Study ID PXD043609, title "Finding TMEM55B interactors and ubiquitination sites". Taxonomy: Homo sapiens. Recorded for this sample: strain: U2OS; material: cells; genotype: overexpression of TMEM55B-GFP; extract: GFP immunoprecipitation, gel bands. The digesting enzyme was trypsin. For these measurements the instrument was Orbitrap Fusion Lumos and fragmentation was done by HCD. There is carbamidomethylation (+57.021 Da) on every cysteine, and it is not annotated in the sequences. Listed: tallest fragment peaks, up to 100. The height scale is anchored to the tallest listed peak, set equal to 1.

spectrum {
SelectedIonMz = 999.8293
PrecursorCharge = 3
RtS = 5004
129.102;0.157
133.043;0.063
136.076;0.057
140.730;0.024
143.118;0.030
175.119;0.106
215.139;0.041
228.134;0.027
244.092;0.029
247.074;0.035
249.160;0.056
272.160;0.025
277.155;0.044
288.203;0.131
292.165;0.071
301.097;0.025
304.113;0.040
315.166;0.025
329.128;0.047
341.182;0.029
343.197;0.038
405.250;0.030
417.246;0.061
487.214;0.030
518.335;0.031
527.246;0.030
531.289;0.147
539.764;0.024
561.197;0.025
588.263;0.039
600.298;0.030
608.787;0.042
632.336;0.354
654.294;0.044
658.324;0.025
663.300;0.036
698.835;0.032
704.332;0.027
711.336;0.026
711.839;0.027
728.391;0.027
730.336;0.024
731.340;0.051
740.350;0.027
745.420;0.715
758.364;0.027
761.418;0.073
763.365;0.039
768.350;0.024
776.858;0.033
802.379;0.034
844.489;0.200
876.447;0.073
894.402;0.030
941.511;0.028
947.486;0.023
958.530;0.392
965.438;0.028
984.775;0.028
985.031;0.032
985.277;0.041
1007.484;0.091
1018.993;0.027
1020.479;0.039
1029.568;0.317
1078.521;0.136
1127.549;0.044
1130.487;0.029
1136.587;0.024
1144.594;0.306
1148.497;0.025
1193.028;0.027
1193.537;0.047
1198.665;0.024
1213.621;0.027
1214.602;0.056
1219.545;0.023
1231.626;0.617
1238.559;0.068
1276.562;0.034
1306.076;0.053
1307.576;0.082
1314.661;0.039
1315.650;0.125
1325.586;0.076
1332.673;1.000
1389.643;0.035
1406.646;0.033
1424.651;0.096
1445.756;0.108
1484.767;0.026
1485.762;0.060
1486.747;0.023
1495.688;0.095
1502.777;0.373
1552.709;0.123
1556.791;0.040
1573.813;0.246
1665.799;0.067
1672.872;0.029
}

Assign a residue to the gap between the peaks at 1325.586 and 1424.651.
The spacing comes out at 99.065. That corresponds to valine (V), residue mass 99.068.

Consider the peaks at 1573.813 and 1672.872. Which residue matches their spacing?
The distance between the peaks is 99.059, which fits the residue mass of valine (V), 99.068.

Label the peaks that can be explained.
- immonium C(cam), 133.043
- immonium Y, 136.076
- y1, 175.119
- IT internal, 215.139
- LN internal, 228.134
- NE internal, 244.092
- DM internal, 247.074
- a2, 249.160
- GIT internal, 272.160
- b2, 277.155
- y2, 288.203
- YK internal, 292.165
- TSD internal, 304.113
- SVAG internal, 315.166
- AGIT internal, 343.197
- b3, 405.250
- y3, 417.246
- b4, 518.335
- y4, 531.289
- b9++, 539.764
- y5, 632.336
- b11-H2O++, 654.294
- y12-NH3++, 658.324
- b11++, 663.300
- y6-NH3, 728.391
- y6, 745.420
- b6, 761.418
- b14-NH3++, 768.350
- b14++, 776.858
- y7, 844.489
- b7, 876.447
- y8-NH3, 941.511
- y8, 958.530
- b8, 1007.484
- b19++, 1020.479
- y9, 1029.568
- b9, 1078.521
- y10, 1144.594
- y11-H2O, 1213.621
- y11-NH3, 1214.602
- y11, 1231.626
- b10, 1238.559
- b11-H2O, 1307.576
- y12-H2O, 1314.661
- y12-NH3, 1315.650
- b11, 1325.586
- y12, 1332.673
- b12-H2O, 1406.646
- b12, 1424.651
- y13, 1445.756
- y14-H2O, 1484.767
- y14-NH3, 1485.762
- b13, 1495.688
- y14, 1502.777
- b14, 1552.709
- y15-NH3, 1556.791
- y15, 1573.813
- b15, 1665.799
- y16, 1672.872

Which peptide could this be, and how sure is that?
IYKLNEDMACSVAGITSDANVLTNELR [99%]

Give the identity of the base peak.
m/z 1332.673 is y12: the last 12 residues (TSDANVLTNELR), charge 1+.

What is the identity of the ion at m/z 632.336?
m/z 632.336: y5, the last 5 residues (TNELR), charge 1+.

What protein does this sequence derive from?
Proteasome subunit alpha type-4 (PSMA4, P25789), residues 65 to 91.